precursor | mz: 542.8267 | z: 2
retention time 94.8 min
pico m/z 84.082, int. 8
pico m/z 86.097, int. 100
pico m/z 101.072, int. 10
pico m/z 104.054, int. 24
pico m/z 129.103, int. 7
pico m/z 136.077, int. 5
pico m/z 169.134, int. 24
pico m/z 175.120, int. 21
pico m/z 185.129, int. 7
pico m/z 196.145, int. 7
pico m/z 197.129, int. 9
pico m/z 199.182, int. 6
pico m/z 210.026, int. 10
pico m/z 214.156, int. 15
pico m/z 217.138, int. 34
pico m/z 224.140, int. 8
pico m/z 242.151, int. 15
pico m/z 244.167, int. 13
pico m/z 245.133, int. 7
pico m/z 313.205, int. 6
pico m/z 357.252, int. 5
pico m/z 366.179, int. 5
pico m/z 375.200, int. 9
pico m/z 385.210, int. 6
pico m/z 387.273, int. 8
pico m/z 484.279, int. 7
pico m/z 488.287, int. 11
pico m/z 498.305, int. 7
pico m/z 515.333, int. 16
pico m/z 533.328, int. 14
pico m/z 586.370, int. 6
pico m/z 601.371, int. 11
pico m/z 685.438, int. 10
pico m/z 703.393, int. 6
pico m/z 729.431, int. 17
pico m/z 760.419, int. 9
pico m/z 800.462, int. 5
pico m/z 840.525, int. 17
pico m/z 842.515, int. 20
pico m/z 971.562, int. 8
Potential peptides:
1) IMGDLVVLPK: probable, 90%
PTMs: none; Formula: C50H89N11O13S; Explained intensity: 43%; Cleavages seen: 4 of 9; Measured neutral mass: 1083.639 Da; Stretches of unproven order: G3-V7, P9-K10
Ions assigned: y2 at 244.17, y3 at 357.25, y8 at 840.53, y9 at 971.56, b2 at 245.13, y1-H2O at 129.10, a2 at 217.14, internal-GDLV at 385.21, imm(K-NH3) at 84.08, imm(L/I) at 86.10, imm(M) at 104.05
Probably co-isolated: LDHMLADAGGMQLVR (3+), giving y1 at 175.12, b3 at 366.18, y3 at 387.27, y4 at 515.33, y6 at 703.39, y7 at 760.42

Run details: The enzyme used for digestion was trypsin. Tandem mass spectra were obtained on Q Exactive.